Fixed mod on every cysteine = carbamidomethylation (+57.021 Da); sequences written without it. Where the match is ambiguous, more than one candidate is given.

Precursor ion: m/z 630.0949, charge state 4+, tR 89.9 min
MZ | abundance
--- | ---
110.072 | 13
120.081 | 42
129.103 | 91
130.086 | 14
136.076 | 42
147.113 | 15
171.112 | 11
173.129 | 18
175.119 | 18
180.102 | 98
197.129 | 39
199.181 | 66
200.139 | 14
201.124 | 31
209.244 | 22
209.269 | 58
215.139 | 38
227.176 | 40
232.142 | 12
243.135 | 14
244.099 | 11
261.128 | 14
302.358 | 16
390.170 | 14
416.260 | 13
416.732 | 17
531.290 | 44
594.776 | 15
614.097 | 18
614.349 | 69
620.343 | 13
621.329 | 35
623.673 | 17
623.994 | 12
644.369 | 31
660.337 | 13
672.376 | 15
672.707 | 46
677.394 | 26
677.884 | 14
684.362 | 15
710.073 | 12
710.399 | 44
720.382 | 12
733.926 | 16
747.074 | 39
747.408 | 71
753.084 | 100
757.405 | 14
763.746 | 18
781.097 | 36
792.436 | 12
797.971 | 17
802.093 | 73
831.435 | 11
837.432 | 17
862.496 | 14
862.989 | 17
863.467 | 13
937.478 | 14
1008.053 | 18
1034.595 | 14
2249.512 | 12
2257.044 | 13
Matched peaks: 136.076 -> immonium Y, 175.119 -> y(1)+, 197.129 -> b(2)-CH4SO+, 232.142 -> y(2)+, 261.128 -> b(2)+, 390.170 -> b(3)+, 416.260 -> y(4)+, 531.290 -> y(5)+, 614.097 -> parent-CH4SO++++, 644.369 -> y(6)+, 672.376 -> y(17)+++, 677.394 -> y(12)++, 710.073 -> y(18)+++, 733.926 -> y(13)++, 753.084 -> y(19)+++, 797.971 -> y(14)++, 802.093 -> y(20)+++, 862.496 -> y(15)++, 1008.053 -> y(17)++, 1034.595 -> y(10)+
Best match: LM[Oxidation]EIYQEKLYRPPPVLDALGR (99%)
Modifications: oxidation on M2 | Molecular formula: C115H185N29O32S | Theoretical neutral mass: 2516.3461 Da | Mass error: +1.7 ppm | Protein match: Stalled ribosome sensor GCN1 (GCN1, Q92616) | Precursor neutral mass: 2516.350 Da

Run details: Taxon: Homo sapiens. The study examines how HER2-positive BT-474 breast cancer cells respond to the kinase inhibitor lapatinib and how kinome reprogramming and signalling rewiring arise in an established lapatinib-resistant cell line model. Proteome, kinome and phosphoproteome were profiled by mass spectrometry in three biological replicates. Conditions of this sample: material: cultured breast cancer cells. The sample was digested using trypsin. Fragmentation = HCD.